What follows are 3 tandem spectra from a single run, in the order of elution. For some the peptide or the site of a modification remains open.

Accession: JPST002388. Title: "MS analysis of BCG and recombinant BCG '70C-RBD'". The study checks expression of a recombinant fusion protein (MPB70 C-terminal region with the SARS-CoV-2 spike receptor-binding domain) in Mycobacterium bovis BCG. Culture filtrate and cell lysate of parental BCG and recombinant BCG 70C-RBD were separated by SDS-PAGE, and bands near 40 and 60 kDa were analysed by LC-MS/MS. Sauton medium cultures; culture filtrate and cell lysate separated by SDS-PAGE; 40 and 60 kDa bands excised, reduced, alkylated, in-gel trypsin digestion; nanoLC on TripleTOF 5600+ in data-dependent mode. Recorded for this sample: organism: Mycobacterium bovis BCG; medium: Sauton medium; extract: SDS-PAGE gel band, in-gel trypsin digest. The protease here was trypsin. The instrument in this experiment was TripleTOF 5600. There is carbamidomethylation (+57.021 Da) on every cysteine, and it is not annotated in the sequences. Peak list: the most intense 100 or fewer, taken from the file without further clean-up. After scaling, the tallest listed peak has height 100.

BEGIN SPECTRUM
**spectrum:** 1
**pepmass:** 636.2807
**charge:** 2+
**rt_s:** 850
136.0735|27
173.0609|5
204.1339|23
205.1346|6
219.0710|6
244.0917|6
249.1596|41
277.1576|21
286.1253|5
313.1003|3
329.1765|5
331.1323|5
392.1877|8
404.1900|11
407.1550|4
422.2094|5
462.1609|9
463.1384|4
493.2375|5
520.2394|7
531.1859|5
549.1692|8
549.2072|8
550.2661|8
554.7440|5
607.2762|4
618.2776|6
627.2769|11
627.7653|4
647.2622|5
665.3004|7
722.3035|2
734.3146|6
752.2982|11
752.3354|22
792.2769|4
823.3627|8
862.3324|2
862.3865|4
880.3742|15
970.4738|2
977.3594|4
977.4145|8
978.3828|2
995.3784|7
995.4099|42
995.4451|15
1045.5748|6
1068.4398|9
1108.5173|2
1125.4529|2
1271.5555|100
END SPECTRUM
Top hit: unassigned

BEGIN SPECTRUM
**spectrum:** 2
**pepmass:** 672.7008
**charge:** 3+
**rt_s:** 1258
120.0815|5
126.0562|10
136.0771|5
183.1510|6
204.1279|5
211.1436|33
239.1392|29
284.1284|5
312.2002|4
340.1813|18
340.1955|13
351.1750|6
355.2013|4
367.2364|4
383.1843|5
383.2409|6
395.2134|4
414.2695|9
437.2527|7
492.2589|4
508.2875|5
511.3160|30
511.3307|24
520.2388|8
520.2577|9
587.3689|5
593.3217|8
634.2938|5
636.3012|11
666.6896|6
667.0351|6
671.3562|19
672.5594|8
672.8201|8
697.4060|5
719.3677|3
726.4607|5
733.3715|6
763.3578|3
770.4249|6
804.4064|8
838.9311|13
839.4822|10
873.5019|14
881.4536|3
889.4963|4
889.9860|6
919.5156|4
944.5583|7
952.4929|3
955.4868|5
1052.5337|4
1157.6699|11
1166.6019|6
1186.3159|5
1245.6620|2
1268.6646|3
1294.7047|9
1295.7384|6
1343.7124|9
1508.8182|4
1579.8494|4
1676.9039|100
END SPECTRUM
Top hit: not identified

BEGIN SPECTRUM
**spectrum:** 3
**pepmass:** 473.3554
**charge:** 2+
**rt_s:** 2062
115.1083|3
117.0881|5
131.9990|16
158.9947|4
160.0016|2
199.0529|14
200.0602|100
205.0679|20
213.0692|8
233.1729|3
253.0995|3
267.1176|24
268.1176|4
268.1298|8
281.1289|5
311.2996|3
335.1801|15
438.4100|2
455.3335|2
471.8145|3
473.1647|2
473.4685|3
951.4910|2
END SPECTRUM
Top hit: none found